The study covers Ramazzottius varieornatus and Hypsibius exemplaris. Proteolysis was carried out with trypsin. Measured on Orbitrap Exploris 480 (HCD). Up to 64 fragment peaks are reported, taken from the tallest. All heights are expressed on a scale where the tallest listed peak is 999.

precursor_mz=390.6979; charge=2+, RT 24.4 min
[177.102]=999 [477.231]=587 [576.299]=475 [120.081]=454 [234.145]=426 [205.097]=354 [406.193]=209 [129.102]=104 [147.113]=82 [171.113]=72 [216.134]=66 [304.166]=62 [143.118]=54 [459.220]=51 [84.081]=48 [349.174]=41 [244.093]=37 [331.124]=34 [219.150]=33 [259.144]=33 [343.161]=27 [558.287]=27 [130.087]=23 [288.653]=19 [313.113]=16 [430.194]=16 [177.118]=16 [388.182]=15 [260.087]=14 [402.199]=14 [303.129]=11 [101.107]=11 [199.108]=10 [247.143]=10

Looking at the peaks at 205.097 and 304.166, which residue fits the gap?
Measured gap 99.069 versus residue mass 99.068: a match to valine (V).

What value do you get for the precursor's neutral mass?
That works out to 779.381 Da: (m/z − 1.00728) × 2.

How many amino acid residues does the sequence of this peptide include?
It contains 8 residues.

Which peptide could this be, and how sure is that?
{"GFVAGDSK": 0.99}

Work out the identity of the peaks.
84.081	imm K-NH3
101.107	imm K
120.081	imm F
129.102	y1-H2O
130.087	y1-NH3
143.118	internal VA-CO
147.113	y1
171.113	internal VA
177.102	a2
205.097	b2
216.134	y2-H2O
219.150	internal FV-CO
234.145	y2
244.093	internal AGD
247.143	internal FV
260.087	internal GDS
288.653	y6²⁺
304.166	b3
331.124	internal AGDS
343.161	internal VAGD
349.174	y3
388.182	y4-H2O
406.193	y4
459.220	y5-H2O
477.231	y5
558.287	y6-H2O
576.299	y6